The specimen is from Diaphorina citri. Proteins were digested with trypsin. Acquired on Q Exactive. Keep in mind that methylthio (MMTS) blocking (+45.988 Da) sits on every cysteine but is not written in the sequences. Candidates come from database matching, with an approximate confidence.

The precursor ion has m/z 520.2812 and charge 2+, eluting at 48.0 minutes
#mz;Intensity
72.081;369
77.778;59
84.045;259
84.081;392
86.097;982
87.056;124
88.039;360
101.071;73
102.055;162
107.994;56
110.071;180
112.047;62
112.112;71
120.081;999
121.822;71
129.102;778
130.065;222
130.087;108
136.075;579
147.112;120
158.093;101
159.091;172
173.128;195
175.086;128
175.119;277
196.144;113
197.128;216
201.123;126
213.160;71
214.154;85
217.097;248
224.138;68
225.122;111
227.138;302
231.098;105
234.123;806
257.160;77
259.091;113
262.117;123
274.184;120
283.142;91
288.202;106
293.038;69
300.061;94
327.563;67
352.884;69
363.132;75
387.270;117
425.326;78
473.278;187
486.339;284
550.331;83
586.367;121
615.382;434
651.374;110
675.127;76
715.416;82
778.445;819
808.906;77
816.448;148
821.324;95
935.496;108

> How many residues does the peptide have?
8 residues long.

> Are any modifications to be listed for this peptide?
Nope.

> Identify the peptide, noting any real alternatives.
NFYEVLVR
Est. probability: 99%
Lower-ranked matches: n/a

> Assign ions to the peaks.
120.081 (F immonium), 86.097 (L/I immonium), 778.445 (y6), 234.123 (a2), 136.075 (Y immonium), 615.382 (y5), 72.081 (V immonium), 486.339 (y4), 175.119 (y1), 84.045 (E-H2O immonium), 102.055 (E immonium), 87.056 (a1), 262.117 (b2), 274.184 (y2), 387.270 (y3), 158.093 (y1-NH3), 257.160 (y2-NH3), 213.160 (internal VL)

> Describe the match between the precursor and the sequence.
The theoretical m/z is 520.2822, which gives an error of -1.9 ppm.

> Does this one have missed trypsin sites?
Zero missed sites.

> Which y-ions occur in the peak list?
y1, y2, y3, y4, y5 and y6.

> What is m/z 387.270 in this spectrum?
Peak at m/z 387.270, assigned y3: the last 3 residues (LVR), charge 1+.